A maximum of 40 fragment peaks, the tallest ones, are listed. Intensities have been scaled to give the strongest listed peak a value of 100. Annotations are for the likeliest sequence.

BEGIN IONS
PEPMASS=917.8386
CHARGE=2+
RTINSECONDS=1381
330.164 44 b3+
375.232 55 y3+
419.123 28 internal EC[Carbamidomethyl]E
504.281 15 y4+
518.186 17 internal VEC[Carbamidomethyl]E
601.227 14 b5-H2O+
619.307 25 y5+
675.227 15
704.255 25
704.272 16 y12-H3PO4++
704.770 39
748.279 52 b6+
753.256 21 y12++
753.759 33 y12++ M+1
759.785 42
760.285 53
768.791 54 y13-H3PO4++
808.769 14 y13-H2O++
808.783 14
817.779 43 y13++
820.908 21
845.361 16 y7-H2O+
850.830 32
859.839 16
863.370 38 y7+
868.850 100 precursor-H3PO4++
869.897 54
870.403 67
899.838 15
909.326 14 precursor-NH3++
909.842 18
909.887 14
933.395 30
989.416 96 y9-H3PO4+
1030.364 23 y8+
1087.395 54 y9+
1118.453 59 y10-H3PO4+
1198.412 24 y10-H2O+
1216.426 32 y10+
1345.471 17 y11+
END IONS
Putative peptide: TVEC[Carbamidomethyl]EEGS[Phospho]EDDESLR
P(correct): 0.99
Mods: carbamidomethylation on C4 and phosphorylation on S8 | Chemical formula: C67H108N19O37PS | Cleavages seen: 10 of 14 | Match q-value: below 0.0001 | Protein match: Cleavage and polyadenylation specificity factor subunit 3 (CPSF3, Q9UKF6) | Organism: Homo sapiens | Precursor neutral mass: 1833.663 Da | Order not fixed by the main ion series: T1-V2, E9-D10, S13-R15

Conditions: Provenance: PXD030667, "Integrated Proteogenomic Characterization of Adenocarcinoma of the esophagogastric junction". The sample was taken from Homo sapiens. Cleavage enzyme: trypsin. Acquired on autoflex.